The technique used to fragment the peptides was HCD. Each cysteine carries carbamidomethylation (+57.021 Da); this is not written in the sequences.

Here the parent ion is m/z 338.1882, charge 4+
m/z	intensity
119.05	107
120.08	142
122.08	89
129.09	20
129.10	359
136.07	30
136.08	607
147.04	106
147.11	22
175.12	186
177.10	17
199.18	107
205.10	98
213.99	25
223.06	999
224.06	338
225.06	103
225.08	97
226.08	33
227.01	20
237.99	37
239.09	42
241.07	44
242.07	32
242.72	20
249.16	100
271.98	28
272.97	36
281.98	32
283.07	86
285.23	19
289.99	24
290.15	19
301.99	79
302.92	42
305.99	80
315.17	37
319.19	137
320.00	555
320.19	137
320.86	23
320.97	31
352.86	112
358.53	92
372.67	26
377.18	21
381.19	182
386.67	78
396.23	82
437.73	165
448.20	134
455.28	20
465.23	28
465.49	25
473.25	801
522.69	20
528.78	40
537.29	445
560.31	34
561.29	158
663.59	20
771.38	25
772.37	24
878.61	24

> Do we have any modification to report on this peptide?
No, nothing to report.

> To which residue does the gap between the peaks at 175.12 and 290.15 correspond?
The observed gap, 115.03, agrees with the residue mass of aspartate (D), 115.03.

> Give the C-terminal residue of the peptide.
It is arginine (R).

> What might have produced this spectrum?
YIKALNRNSDR, probability 0.99

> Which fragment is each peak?
175.12 (y1+), 290.15 (y2+), 377.18 (y3+), 381.19 (y6++), 437.73 (y7++), 473.25 (y8++), 537.29 (y9++), 358.53 (y9+++), 396.23 (y10+++), 372.67 (y6-NH3++), 528.78 (y9-NH3++), 249.16 (a2+), 136.08 (immonium Y)